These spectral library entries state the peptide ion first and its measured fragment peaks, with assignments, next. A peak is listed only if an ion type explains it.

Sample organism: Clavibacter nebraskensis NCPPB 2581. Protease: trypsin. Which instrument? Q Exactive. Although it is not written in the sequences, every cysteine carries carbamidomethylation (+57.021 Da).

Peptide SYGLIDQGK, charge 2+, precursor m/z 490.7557
730.409,100.00 y7
673.385,11.08 y6
560.304,20.18 y5
332.192,4.90 y3
315.163,2.95 y3-NH3
314.181,5.24 y3-H2O
308.124,2.90 b3
251.103,4.51 b2
223.107,45.90 a2
147.113,2.13 y1
136.076,3.27 Y immonium
129.102,3.54 y1-H2O
86.097,1.20 L/I immonium
Confidence: 99%

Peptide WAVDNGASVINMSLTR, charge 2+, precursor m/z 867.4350
1377.666,100.00 y13
1262.640,61.04 y12
1148.599,80.86 y11
1020.549,85.60 y9
933.519,11.22 y8
834.448,33.94 y7
721.362,9.92 y6
697.305,13.56 b7-NH3
258.123,6.88 b2
230.129,2.50 a2
187.107,3.16 internal SV
169.096,2.60 internal SV-H2O
Confidence: 99%

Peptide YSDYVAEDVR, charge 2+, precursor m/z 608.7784
688.358,100.00 y6
589.295,63.17 y5
366.132,27.84 b3
274.187,57.34 y2
251.103,16.05 b2
223.108,16.19 a2
175.119,10.40 y1
136.076,40.93 Y immonium
Confidence: 99%

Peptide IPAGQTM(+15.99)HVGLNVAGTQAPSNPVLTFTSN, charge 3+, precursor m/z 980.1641
1762.885,81.93 b18
1691.839,21.51 b17
1563.782,7.10 b16
1405.713,37.74 b14
1334.683,26.88 b13
1236.619,7.10 y24²⁺
1177.590,10.82 y23-NH3²⁺
1129.062,10.17 b23²⁺
1121.569,8.87 b11
1031.007,99.17 b21²⁺
1022.502,28.08 b21-NH3²⁺
1008.494,18.15 b10
974.484,12.04 p-NH3³⁺
965.495,3.82 b20-NH3²⁺
951.473,7.12 b9
881.941,100.00 b18²⁺
878.458,7.23 y8
872.939,31.01 b18-H2O²⁺
852.404,10.77 b8
846.426,26.05 b17²⁺
837.424,8.31 b17-H2O²⁺
773.394,15.37 b16-H2O²⁺
703.366,14.33 b14²⁺
682.335,6.95 y6
667.847,30.88 b13²⁺
618.308,20.92 b12²⁺
608.339,4.48 internal PSNPVL
495.255,5.82 internal PSNPV
468.207,4.00 y4
467.259,4.83 b5
321.139,4.81 y3
299.133,7.58 internal PSN
220.092,3.63 y2
Confidence: 98%